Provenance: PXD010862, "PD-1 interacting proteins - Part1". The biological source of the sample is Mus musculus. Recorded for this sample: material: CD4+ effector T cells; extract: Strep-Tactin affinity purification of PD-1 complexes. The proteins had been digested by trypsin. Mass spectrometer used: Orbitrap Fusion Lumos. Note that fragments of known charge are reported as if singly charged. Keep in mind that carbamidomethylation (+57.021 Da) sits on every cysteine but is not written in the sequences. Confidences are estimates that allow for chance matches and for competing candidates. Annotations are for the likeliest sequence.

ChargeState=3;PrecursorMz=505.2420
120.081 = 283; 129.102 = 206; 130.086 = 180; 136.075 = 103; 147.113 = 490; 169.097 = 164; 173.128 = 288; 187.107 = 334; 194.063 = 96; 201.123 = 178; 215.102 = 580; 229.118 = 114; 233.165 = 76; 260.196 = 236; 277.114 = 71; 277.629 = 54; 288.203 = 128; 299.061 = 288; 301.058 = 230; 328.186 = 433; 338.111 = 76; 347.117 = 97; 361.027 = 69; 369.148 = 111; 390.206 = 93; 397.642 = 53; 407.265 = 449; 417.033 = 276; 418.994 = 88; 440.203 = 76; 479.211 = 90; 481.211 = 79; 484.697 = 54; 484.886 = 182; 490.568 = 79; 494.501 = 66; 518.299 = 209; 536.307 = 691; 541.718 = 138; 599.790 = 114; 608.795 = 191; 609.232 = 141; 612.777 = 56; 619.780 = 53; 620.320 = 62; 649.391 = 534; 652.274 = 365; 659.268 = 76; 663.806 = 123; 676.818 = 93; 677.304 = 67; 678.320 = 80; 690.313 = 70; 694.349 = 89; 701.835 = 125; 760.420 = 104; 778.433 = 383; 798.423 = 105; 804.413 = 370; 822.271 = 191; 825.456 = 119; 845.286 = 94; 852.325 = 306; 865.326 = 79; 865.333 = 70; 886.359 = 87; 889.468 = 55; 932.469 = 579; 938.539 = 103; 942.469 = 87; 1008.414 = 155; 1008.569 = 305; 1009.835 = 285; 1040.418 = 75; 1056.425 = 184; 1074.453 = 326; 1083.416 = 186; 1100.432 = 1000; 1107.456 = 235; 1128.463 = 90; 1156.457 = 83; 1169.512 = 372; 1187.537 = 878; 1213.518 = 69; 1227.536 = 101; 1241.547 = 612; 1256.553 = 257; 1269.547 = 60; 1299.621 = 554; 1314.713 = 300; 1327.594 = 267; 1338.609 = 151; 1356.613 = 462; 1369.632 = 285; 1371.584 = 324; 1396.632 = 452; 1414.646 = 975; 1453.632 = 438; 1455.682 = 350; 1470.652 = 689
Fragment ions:
147.113: y1 +K
260.196: y2 +L
407.265: y3 +F
536.307: y4 +E
649.391: y5 +I
1299.621: y10
1414.646: y11 +D
215.102: b2 +VD
328.186: b3 +L
865.326: b7
1107.456: b9 +IE
129.102: y1-H2O
130.086: y1-NH3
518.299: y4-H2O
1056.425: y8-NH3
1169.512: y9-NH3
1396.632: y11-H2O
187.107: a2
120.081: immonium F
Sequence: VDLLNQEIEFLK plus an iron(III) ion in place of three protons (+52.911 Da), site not determined [90%]
Protein: Keratin, type II cytoskeletal 2 epidermal (KRT2, P35908)
Location: 303-314
Neutral mass: 1512.704 Da